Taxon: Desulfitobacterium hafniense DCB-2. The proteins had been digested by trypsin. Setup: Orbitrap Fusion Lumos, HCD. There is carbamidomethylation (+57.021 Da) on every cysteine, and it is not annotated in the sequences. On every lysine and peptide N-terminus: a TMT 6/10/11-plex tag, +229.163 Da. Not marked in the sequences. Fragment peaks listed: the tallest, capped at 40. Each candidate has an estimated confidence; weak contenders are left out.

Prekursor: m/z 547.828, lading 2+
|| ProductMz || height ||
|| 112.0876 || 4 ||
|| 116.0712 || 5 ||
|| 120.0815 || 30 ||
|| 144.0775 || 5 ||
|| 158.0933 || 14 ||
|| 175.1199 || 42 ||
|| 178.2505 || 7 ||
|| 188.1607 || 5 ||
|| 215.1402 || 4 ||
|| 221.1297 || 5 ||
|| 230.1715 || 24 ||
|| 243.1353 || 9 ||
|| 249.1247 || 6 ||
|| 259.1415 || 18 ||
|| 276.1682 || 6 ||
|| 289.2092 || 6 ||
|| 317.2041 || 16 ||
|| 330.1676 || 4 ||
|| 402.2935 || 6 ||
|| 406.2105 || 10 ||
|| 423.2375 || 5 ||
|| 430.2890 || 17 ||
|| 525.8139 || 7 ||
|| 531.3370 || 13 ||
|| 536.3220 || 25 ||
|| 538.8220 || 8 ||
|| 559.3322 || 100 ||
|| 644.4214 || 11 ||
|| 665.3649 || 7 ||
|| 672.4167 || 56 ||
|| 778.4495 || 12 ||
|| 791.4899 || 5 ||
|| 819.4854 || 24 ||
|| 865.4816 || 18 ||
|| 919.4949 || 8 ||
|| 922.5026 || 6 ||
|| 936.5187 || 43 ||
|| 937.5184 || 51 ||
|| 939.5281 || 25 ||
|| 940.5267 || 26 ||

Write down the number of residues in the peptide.
Peptide length = 7 residues.

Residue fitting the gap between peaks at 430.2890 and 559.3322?
Taking the difference yields 129.0432, in agreement with glutamate (E), residue mass 129.0426.

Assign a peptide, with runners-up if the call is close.
SLEIFTR
Match probability: 99%

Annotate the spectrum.
175.1199 [y1 +R], 276.1682 [y2 +T], 423.2375 [y3 +F], 536.3220 [y4 +I], 665.3649 [y5 +E], 778.4495 [y6 +L], 317.2041 [b1 +S], 430.2890 [b2 +L], 559.3322 [b3 +E], 672.4167 [b4 +I], 819.4854 [b5 +F], 158.0933 [y1-NH3], 259.1415 [y2-NH3], 406.2105 [y3-NH3], 289.2092 [a1], 402.2935 [a2], 531.3370 [a3], 644.4214 [a4], 791.4899 [a5], 538.8220 [precursor-H2O 2+], 215.1402 [int. LE-CO], 221.1297 [int. FT-CO], 243.1353 [int. LE], 249.1247 [int. FT], 112.0876 [imm. R-NH3], 120.0815 [imm. F], 230.1715 [cleaved tag]

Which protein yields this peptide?
Pyridinium-3,5-bisthiocarboxylic acid mononucleotide nickel insertion protein (larC, B8G2K7), residues 93 to 99.

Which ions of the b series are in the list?
b1, b2, b3, b4 and b5.

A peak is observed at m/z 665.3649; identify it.
The peak at m/z 665.3649 is assigned to y5, which represents the last 5 residues (EIFTR), charge 1+.

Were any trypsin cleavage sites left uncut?
No, none.